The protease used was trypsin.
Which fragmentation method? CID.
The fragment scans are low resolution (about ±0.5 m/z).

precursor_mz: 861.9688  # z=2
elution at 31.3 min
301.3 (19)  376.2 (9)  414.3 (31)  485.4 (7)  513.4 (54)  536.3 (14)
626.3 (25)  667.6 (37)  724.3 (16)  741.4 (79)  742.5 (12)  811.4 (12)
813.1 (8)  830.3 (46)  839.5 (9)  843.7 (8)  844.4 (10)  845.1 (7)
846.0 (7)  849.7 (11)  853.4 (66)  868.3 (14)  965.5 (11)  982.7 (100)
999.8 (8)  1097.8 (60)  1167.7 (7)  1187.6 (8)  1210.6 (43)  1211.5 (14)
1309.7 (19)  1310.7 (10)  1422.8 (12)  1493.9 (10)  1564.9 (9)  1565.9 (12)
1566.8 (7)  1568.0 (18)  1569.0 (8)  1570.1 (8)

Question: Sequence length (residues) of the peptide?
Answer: 12 residues.

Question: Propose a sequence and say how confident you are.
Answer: [TMT6plex]-ALVIDNGSGMC[Carbamidomethyl]K[TMT6plex]
Chance of being right: 99%
Other candidates: none

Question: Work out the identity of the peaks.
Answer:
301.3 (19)[b(1)]  376.2 (9)[y(1)]  414.3 (31)[b(2)]  485.4 (7)[a(3)]  513.4 (54)[b(3)]  536.3 (14)[y(2)]
626.3 (25)[b(4)]  667.6 (37)[unassigned]  724.3 (16)[y(4)]  741.4 (79)[b(5)]  742.5 (12)[b(5) iso1]  811.4 (12)[y(5)]
813.1 (8)[unassigned]  830.3 (46)[unassigned]  839.5 (9)[unassigned]  843.7 (8)[unassigned]  844.4 (10)[unassigned]  845.1 (7)[unassigned]
846.0 (7)[unassigned]  849.7 (11)[unassigned]  853.4 (66)[precursor-H2O^2]  868.3 (14)[y(6)]  965.5 (11)[y(7)-NH3]  982.7 (100)[unassigned]
999.8 (8)[unassigned]  1097.8 (60)[unassigned]  1167.7 (7)[unassigned]  1187.6 (8)[b(10)]  1210.6 (43)[y(9)]  1211.5 (14)[y(9) iso1]
1309.7 (19)[y(10)]  1310.7 (10)[y(10) iso1]  1422.8 (12)[y(11)]  1493.9 (10)[unassigned]  1564.9 (9)[unassigned]  1565.9 (12)[unassigned]
1566.8 (7)[unassigned]  1568.0 (18)[unassigned]  1569.0 (8)[unassigned]  1570.1 (8)[unassigned]

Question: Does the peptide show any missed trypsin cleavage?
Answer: No site was missed.

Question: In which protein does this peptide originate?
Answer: Actin, cytoplasmic 2 (ACTG1, P63261), residues 7 to 18.

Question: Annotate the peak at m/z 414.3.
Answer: The signal at m/z 414.3 is annotated b(2): the first 2 residues (AL), charge 1+.